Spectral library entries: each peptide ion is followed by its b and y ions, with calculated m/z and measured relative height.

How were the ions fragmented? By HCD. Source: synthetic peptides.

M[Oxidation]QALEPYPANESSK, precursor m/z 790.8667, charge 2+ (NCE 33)
m/z=147.113, I=6 y1;
m/z=234.145, I=3 y2;
m/z=276.101, I=74 b2;
m/z=321.177, I=8 y3;
m/z=347.138, I=91 b3;
m/z=450.219, I=7 y4;
m/z=460.222, I=19 b4;
m/z=561.259, I=3 y10 2+;
m/z=564.262, I=15 y5;
m/z=589.265, I=12 b5;
m/z=635.299, I=4 y6;
m/z=732.352, I=90 y7;
m/z=895.416, I=10 y8;
m/z=992.468, I=100 y9;
m/z=1121.511, I=18 y10;
m/z=1234.595, I=16 y11;
m/z=1305.632, I=12 y12

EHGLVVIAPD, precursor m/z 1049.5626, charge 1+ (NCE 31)
m/z=231.098, I=7 y2;
m/z=267.109, I=24 b2;
m/z=302.135, I=3 y3;
m/z=324.130, I=34 b3;
m/z=437.214, I=53 b4;
m/z=536.283, I=99 b5;
m/z=635.351, I=100 b6;
m/z=748.435, I=53 b7;
m/z=783.461, I=1 y8;
m/z=819.472, I=56 b8

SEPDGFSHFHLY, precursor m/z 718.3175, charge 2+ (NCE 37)
m/z=182.081, I=41 y1;
m/z=217.082, I=93 b2;
m/z=295.165, I=58 y2;
m/z=432.224, I=100 y3;
m/z=561.754, I=14 y9 2+;
m/z=579.293, I=39 y4;
m/z=610.280, I=40 y10 2+;
m/z=633.251, I=4 b6;
m/z=716.352, I=36 y5;
m/z=803.383, I=59 y6;
m/z=857.342, I=5 b8;
m/z=950.452, I=13 y7;
m/z=1007.473, I=74 y8;
m/z=1122.500, I=64 y9;
m/z=1141.470, I=5 b10;
m/z=1219.553, I=51 y10

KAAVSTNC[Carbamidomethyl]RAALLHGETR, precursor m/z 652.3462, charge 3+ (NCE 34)
m/z=175.119, I=21 y1;
m/z=200.139, I=6 b2;
m/z=271.176, I=6 b3;
m/z=276.167, I=25 y2;
m/z=300.148, I=5 y5 2+;
m/z=370.245, I=4 b4;
m/z=462.231, I=8 y4;
m/z=562.320, I=2 y10 2+;
m/z=599.290, I=11 y5;
m/z=622.332, I=3 b12 2+;
m/z=642.336, I=3 y11 2+;
m/z=678.874, I=3 b13 2+;
m/z=699.357, I=5 y12 2+;
m/z=712.374, I=5 y6;
m/z=749.881, I=13 y13 2+;
m/z=793.397, I=65 y14 2+;
m/z=840.436, I=3 b16 2+;
m/z=842.931, I=37 y15 2+;
m/z=878.450, I=92 y16 2+;
m/z=896.495, I=5 y8;
m/z=913.968, I=100 y17 2+;
m/z=967.532, I=5 y9

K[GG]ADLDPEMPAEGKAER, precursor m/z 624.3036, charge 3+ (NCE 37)
m/z=175.119, I=18 y1;
m/z=314.182, I=8 b2;
m/z=375.199, I=9 y3;
m/z=380.701, I=5 y7 2+;
m/z=429.227, I=30 y8 2+;
m/z=494.748, I=3 y9 2+;
m/z=503.294, I=12 y4;
m/z=542.293, I=6 b4;
m/z=560.315, I=29 y5;
m/z=607.795, I=8 y11 2+;
m/z=657.320, I=31 b5;
m/z=689.358, I=26 y6;
m/z=754.373, I=3 b6;
m/z=760.395, I=31 y7;
m/z=857.448, I=100 y8;
m/z=883.416, I=23 b7;
m/z=988.488, I=15 y9;
m/z=1014.456, I=5 b8;
m/z=1214.583, I=7 y11

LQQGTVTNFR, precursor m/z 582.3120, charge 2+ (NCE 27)
m/z=175.119, I=2 y1;
m/z=242.150, I=58 b2;
m/z=322.187, I=3 y2;
m/z=370.208, I=10 b3;
m/z=427.230, I=1 b4;
m/z=436.230, I=6 y3;
m/z=461.741, I=7 y8 2+;
m/z=525.770, I=6 y9 2+;
m/z=537.278, I=22 y4;
m/z=636.346, I=12 y5;
m/z=737.394, I=9 y6;
m/z=794.416, I=49 y7;
m/z=922.474, I=100 y8

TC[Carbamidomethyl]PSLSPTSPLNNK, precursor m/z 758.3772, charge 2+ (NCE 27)
m/z=147.113, I=4 y1;
m/z=261.156, I=2 y2;
m/z=262.086, I=49 b2;
m/z=375.199, I=3 y3;
m/z=435.738, I=2 y8 2+;
m/z=446.170, I=3 b4;
m/z=559.254, I=4 b5;
m/z=585.336, I=16 y5;
m/z=627.838, I=100 y12 2+;
m/z=646.286, I=4 b6;
m/z=672.367, I=5 y6;
m/z=707.853, I=5 y13 2+;
m/z=773.415, I=2 y7;
m/z=870.468, I=48 y8;
m/z=957.500, I=36 y9;
m/z=1070.584, I=8 y10;
m/z=1157.616, I=6 y11;
m/z=1254.669, I=54 y12

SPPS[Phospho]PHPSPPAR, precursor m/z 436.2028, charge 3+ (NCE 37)
m/z=175.119, I=10 y1;
m/z=185.092, I=11 b2;
m/z=220.634, I=13 y4 2+;
m/z=282.145, I=3 b3;
m/z=312.677, I=7 y6 2+;
m/z=343.209, I=9 y3;
m/z=381.206, I=13 y7 2+;
m/z=429.733, I=6 y8 2+;
m/z=440.262, I=40 y4;
m/z=527.294, I=16 y5;
m/z=624.346, I=100 y6;
m/z=761.405, I=8 y7;
m/z=858.458, I=6 y8

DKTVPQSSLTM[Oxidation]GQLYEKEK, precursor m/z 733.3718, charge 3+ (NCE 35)
m/z=147.113, I=40 y1;
m/z=244.129, I=100 b2;
m/z=276.155, I=38 y2;
m/z=335.182, I=6 b6 2+;
m/z=345.177, I=78 b3;
m/z=404.250, I=56 y3;
m/z=444.245, I=76 b4;
m/z=497.764, I=4 y8 2+;
m/z=533.293, I=36 y4;
m/z=541.298, I=4 b5;
m/z=571.282, I=6 y9 2+;
m/z=621.805, I=8 y10 2+;
m/z=669.357, I=10 b6;
m/z=678.347, I=4 y11 2+;
m/z=696.356, I=48 y5;
m/z=756.389, I=6 b7;
m/z=765.379, I=6 y13 2+;
m/z=809.440, I=34 y6;
m/z=829.409, I=6 y14 2+;
m/z=843.421, I=8 b8;
m/z=877.935, I=42 y15 2+;
m/z=927.469, I=4 y16 2+;
m/z=937.499, I=8 y7;
m/z=956.505, I=4 b9;
m/z=994.520, I=32 y8;
m/z=1141.556, I=12 y9;
m/z=1242.604, I=10 y10

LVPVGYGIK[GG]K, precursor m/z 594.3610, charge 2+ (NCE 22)
m/z=213.160, I=5 b2;
m/z=488.285, I=100 y8 2+;
m/z=537.819, I=1 y9 2+;
m/z=779.441, I=3 y6;
m/z=975.562, I=10 y8

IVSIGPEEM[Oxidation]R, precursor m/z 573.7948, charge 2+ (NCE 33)
m/z=175.119, I=42 y1;
m/z=213.160, I=68 b2;
m/z=300.192, I=38 b3;
m/z=322.154, I=7 y2;
m/z=339.150, I=17 y5 2+;
m/z=367.661, I=26 y6 2+;
m/z=424.203, I=6 y7 2+;
m/z=451.197, I=6 y3;
m/z=467.719, I=3 y8 2+;
m/z=470.297, I=2 b5;
m/z=517.253, I=2 y9 2+;
m/z=580.240, I=4 y4;
m/z=677.292, I=41 y5;
m/z=734.314, I=100 y6;
m/z=847.398, I=16 y7;
m/z=934.430, I=83 y8;
m/z=1033.498, I=6 y9

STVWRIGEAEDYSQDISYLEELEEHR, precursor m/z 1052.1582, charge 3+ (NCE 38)
m/z=175.119, I=58 y1;
m/z=189.087, I=9 b2;
m/z=312.178, I=51 y2;
m/z=441.220, I=20 y3;
m/z=474.235, I=9 b4;
m/z=570.263, I=18 y4;
m/z=630.336, I=24 b5;
m/z=683.347, I=28 y5;
m/z=743.420, I=16 b6;
m/z=747.847, I=6 b13 2+;
m/z=800.441, I=7 b7;
m/z=812.390, I=35 y6;
m/z=929.484, I=26 b8;
m/z=941.432, I=43 y7;
m/z=1000.521, I=10 b9;
m/z=1054.516, I=39 y8;
m/z=1129.564, I=24 b10;
m/z=1217.580, I=26 y9;
m/z=1244.591, I=100 b11;
m/z=1304.612, I=60 y10;
m/z=1407.654, I=9 b12;
m/z=1417.696, I=12 y11;
m/z=1532.723, I=9 y12;
m/z=1737.771, I=11 b15

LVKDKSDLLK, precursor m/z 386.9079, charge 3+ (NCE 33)
m/z=147.113, I=100 y1;
m/z=213.160, I=12 b2;
m/z=260.197, I=34 y2;
m/z=341.255, I=1 b3;
m/z=352.221, I=3 y6 2+;
m/z=373.281, I=26 y3;
m/z=393.721, I=7 b7 2+;
m/z=409.735, I=7 y7 2+;
m/z=450.263, I=1 b8 2+;
m/z=456.282, I=7 b4;
m/z=473.782, I=58 y8 2+;
m/z=488.308, I=15 y4;
m/z=523.316, I=26 y9 2+;
m/z=575.340, I=31 y5;
m/z=703.435, I=28 y6;
m/z=786.436, I=19 b7;
m/z=818.462, I=72 y7;
m/z=899.520, I=9 b8;
m/z=946.557, I=8 y8

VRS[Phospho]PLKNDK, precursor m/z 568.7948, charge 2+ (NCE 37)
m/z=147.113, I=100 y1;
m/z=256.177, I=33 b2;
m/z=262.140, I=70 y2;
m/z=376.183, I=64 y3;
m/z=423.175, I=39 b3;
m/z=438.229, I=10 b7 2+;
m/z=504.278, I=25 y4;
m/z=633.312, I=19 b5;
m/z=714.414, I=32 y6;
m/z=761.407, I=18 b6;
m/z=875.450, I=14 b7